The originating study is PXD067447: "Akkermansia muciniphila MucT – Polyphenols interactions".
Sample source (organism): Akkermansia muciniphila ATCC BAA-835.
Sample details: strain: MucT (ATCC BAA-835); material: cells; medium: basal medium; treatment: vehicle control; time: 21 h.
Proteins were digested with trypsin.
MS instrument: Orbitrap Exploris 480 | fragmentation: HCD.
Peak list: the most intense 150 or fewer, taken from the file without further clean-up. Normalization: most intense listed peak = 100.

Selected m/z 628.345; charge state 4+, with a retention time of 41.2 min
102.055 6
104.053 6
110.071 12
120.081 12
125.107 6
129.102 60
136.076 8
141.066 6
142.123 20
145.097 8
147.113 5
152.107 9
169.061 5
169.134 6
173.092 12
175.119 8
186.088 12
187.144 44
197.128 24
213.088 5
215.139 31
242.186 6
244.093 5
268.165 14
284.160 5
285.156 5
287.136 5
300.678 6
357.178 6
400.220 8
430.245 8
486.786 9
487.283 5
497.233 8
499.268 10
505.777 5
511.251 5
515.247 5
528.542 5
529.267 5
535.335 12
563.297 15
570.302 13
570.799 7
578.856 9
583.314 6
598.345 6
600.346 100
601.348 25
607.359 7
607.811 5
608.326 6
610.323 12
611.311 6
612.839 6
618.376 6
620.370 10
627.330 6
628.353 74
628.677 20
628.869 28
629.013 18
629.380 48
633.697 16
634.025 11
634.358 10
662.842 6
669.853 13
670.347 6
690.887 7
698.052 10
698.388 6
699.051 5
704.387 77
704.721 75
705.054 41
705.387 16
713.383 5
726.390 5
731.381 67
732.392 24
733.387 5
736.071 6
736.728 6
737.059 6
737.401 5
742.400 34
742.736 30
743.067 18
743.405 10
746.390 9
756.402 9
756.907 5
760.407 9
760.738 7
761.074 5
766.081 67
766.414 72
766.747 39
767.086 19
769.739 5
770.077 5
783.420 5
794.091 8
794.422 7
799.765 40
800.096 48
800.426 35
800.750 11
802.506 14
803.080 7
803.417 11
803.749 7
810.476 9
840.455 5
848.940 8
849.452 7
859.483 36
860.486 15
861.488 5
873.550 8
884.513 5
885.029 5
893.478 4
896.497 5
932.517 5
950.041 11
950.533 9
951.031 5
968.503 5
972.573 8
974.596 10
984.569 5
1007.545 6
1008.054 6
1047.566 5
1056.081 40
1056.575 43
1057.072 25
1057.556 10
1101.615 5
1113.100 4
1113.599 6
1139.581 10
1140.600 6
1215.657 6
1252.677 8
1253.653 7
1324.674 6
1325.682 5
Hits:
* LTANPDMGRIILNELKMPLNTR - 99%
PTMs: none
Species: Akkermansia muciniphila
Measured neutral mass: 2509.351 Da
Ion assignments:
m/z 175.12: y1
m/z 600.35: y5
m/z 300.68: y5^2+
m/z 731.38: y6
m/z 859.48: y7
m/z 430.25: y7^2+
m/z 972.57: y8
m/z 486.79: y8^2+
m/z 1101.62: y9
m/z 1215.66: y10
m/z 608.33: y10^2+
m/z 884.51: y15^2+
m/z 950.04: y16^2+
m/z 633.70: y16^3+
m/z 1007.55: y17^2+
m/z 1056.08: y18^2+
m/z 704.39: y18^3+
m/z 1113.10: y19^2+
m/z 742.40: y19^3+
m/z 766.08: y20^3+
m/z 799.77: y21^3+
m/z 215.14: b2
m/z 400.22: b4
m/z 583.31: y5-NH3
m/z 713.38: y6-H2O
m/z 1047.57: y18-NH3^2+
m/z 197.13: b2-H2O
m/z 268.17: b3-H2O
m/z 187.14: a2
m/z 145.10: int. TA-CO
m/z 173.09: int. TA
m/z 186.09: int. AN
m/z 213.09: int. PD
m/z 242.19: int. LK
m/z 244.09: int. NE
m/z 287.14: int. TAN
m/z 357.18: int. LNE
m/z 102.06: E immonium
m/z 104.05: M immonium
m/z 487.28: y8^2+ 13C
m/z 601.35: y5 13C
m/z 634.03: y16^3+ 13C
m/z 634.36: y16^3+ 13C2
m/z 704.72: y18^3+ 13C
m/z 705.05: y18^3+ 13C2
m/z 705.39: y18^3+ 13C3
m/z 742.74: y19^3+ 13C
m/z 743.07: y19^3+ 13C2
m/z 743.41: y19^3+ 13C3
m/z 766.41: y20^3+ 13C
m/z 766.75: y20^3+ 13C2
m/z 767.09: y20^3+ 13C3
m/z 800.10: y21^3+ 13C
m/z 800.43: y21^3+ 13C2
m/z 860.49: y7 13C
m/z 861.49: y7 13C2
m/z 1008.05: y17^2+ 13C
m/z 1056.58: y18^2+ 13C
m/z 1057.07: y18^2+ 13C2
m/z 1113.60: y19^2+ 13C